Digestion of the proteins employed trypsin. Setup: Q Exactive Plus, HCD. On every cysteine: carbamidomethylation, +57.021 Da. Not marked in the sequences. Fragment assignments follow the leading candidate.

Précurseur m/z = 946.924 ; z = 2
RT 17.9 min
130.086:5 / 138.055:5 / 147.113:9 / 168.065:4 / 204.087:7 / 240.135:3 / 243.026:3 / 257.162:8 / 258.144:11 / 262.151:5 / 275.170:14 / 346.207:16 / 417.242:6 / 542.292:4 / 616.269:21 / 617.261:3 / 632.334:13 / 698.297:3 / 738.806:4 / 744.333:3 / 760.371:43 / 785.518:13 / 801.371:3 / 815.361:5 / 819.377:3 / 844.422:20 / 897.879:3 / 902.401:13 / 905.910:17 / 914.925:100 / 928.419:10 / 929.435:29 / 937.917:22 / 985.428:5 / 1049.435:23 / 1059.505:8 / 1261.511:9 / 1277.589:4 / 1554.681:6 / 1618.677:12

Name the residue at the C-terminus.
Lysine, written K.

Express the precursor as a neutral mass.
Evaluating 2 × (m/z − 1.00728) gives 1891.833 Da.

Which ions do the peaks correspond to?
147.11  y1
275.17  y2
346.21  y3
417.24  y4
632.33  y6
844.42  y8
1277.59  y12
616.27  b5
744.33  b6
815.36  b7
902.40  b8
1049.44  b9
1261.51  b11
738.81  b13 2+
1618.68  b15
130.09  y1-NH3
257.16  y2-H2O
258.14  y2-NH3
985.43  b9-CH4SO
1554.68  b15-CH4SO
914.93  precursor-CH4SO 2+
937.92  precursor-H2O 2+

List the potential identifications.
#1 ERNTDQASM(ox)PDNTAAQK (high)

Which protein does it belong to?
Myosin-11 (MYH11, P35749), residues 364 to 380; the same sequence is also encoded elsewhere (other genes: 1).

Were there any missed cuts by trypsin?
Number missed: 1, directly after R2.

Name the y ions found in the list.
y1, y2, y3, y4, y6, y8 and y12.

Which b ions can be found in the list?
b5, b6, b7, b8, b9, b11, b13 and b15.